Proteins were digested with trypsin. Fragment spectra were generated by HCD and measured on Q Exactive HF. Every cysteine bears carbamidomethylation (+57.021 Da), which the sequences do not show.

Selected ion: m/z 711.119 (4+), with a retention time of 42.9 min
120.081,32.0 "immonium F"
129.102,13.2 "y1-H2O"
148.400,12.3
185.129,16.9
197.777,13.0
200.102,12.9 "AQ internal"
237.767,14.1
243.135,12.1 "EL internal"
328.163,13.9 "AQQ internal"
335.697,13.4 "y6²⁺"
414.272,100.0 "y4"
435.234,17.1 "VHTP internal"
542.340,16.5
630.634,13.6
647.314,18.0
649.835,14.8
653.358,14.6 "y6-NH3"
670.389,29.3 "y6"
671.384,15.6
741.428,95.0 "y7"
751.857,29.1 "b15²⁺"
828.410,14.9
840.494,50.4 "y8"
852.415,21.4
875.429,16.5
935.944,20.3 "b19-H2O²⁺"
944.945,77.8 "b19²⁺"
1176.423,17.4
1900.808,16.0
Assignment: SPFGGGVHTPELHADSLEGLVAQQPGLK 0.90
Formula: C126H197N35O40
Calculated monoisotopic mass: 2840.4457 Da
Share of listed intensity explained: 71%
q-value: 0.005
Observed mass: 2840.447 Da
Residues the ladder does not order: S1-D15, S16-G19, P25-K28